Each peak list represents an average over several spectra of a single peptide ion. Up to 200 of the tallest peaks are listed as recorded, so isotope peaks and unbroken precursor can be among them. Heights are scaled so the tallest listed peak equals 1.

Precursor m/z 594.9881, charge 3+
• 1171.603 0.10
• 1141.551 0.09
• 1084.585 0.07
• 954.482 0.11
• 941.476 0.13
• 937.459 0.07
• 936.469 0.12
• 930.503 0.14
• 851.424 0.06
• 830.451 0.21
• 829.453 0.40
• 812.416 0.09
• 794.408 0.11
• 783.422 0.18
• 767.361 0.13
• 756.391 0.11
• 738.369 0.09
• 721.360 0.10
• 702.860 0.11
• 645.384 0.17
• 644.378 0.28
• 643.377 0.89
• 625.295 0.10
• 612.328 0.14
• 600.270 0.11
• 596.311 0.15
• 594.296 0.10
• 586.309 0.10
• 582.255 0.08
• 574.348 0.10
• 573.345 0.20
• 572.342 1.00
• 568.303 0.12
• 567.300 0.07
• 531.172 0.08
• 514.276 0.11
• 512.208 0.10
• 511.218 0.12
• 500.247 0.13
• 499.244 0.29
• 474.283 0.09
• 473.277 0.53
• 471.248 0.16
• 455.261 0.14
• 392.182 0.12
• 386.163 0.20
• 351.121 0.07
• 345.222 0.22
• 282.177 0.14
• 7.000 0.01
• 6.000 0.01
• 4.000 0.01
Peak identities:
* 345.22 = y(3) +LGR
* 473.28 = y(4) +Q
* 572.34 = y(5) +V
* 643.38 = y(6) +A
* 829.45 = y(7) +W
* 930.50 = y(8) +T
* 514.28 = y(9)(2+) +P
* 1084.59 = y(10) +G
* 1171.60 = y(11) +S
* 586.31 = y(11)(2+)
* 386.16 = b(4)
* 499.24 = b(5) +L
* 612.33 = b(6) +L
* 756.39 = b(8) +SG
* 954.48 = b(10) +PT
* 455.26 = y(4)-18
* 812.42 = y(7)-17
* 738.37 = b(8)-18
* 936.47 = b(10)-18
* 937.46 = b(10)-17
* 471.25 = a(5)
* 474.28 = y(4) isotope
* 500.25 = b(5) isotope
* 573.35 = y(5) isotope
* 574.35 = y(5) 2nd isotope
* 644.38 = y(6) isotope
* 645.38 = y(6) 2nd isotope
* 830.45 = y(7) isotope
Best hit: DGVNLLSGPTWAVQLGR (secure)
Formula: C79H127N23O24 | Intensity explained: 73%

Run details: Derived from Zea mays. Precursors were fragmented using CID.